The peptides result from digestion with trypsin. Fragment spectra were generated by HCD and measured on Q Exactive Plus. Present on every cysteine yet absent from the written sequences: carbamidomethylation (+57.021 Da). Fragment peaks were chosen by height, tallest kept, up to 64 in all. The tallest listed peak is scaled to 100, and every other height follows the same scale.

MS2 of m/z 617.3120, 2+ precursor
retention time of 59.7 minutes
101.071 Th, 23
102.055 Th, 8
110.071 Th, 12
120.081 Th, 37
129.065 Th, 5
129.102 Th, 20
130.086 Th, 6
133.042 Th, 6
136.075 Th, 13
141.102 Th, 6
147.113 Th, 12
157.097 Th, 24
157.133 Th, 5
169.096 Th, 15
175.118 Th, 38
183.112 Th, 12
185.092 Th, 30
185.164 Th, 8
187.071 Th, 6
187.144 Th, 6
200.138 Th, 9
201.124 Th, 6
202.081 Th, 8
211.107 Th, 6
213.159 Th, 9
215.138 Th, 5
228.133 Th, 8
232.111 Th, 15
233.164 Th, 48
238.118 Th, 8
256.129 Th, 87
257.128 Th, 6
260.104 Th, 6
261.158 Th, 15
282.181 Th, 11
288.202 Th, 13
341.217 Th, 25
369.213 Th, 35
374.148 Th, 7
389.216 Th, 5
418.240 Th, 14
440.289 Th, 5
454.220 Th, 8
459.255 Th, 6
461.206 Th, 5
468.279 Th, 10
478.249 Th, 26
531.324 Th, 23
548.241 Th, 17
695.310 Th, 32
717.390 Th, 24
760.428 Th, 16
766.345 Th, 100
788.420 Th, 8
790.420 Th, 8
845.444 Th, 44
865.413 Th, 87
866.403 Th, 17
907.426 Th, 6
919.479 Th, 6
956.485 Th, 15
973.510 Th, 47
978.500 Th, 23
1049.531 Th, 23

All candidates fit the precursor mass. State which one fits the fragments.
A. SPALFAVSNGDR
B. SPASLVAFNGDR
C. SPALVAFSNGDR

C = SPALVAFSNGDR. How many b and y ions match? 9 for A, 6 for B and 12 for C.

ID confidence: firm
Fragment assignments: y1 (175.118), y4 (461.206), y5 (548.241), y6 (695.310), y7 (766.345), y8 (865.413), y9 (978.500), y10 (1049.531), b2 (185.092), b3 (256.129), b4 (369.213), b5 (468.279), b3-H2O (238.118), a2 (157.097), a3 (228.133), a4 (341.217), PA-CO internal (141.102), PA internal (169.096), LV-CO internal (185.164), SN internal (202.081), LV internal (213.159), PAL internal (282.181), imm. F (120.081)
Probably mixed in: FIQGAGELGSVR/2 at m/z 617.33, with b2 (261.158), b3 (389.216), y4 (418.240), y5 (531.324), y7 (717.390), y8 (788.420), y9 (845.444)